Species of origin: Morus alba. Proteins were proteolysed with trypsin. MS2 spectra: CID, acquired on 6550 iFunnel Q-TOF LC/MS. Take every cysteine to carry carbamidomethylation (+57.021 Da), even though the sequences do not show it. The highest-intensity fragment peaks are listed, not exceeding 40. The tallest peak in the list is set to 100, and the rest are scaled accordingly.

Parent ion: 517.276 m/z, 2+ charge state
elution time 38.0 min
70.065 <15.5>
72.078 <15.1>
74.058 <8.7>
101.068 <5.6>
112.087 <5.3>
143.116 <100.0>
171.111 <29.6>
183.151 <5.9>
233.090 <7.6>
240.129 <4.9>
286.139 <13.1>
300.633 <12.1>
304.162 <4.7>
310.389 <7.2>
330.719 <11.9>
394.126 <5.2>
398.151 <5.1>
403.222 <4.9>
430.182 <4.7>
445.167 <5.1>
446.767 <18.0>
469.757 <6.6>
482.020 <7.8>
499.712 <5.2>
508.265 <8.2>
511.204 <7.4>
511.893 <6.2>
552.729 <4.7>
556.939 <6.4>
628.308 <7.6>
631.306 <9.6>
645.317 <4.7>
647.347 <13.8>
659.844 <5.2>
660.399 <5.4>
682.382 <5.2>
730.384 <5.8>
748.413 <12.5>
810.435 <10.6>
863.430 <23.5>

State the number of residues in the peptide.
9 amino acid residues.

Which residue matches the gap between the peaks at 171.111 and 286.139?
Between the peaks lies a gap of 115.028, matching aspartate (D), for which the residue mass is 115.027.

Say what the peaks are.
| m/z | ion |
|---|---|
| 72.078 | V immonium |
| 112.087 | R-NH3 immonium |
| 143.116 | a2 |
| 171.111 | b2 |
| 286.139 | b3 |
| 304.162 | y2 |
| 403.222 | y3 |
| 508.265 | precursor-H2O++ |
| 631.306 | b6 |
| 647.347 | y5 |
| 730.384 | b7 |
| 748.413 | y6 |
| 863.430 | y7 |

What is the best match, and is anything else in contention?
AVDTMLVER
Confidence: probable
Other candidates: nothing close

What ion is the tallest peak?
The ion at m/z 143.116 is a2, corresponding to the first 2 residues (AV), charge 1+, minus CO.

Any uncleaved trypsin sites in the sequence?
No missed cleavages.

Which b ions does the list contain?
b2, b3, b6 and b7.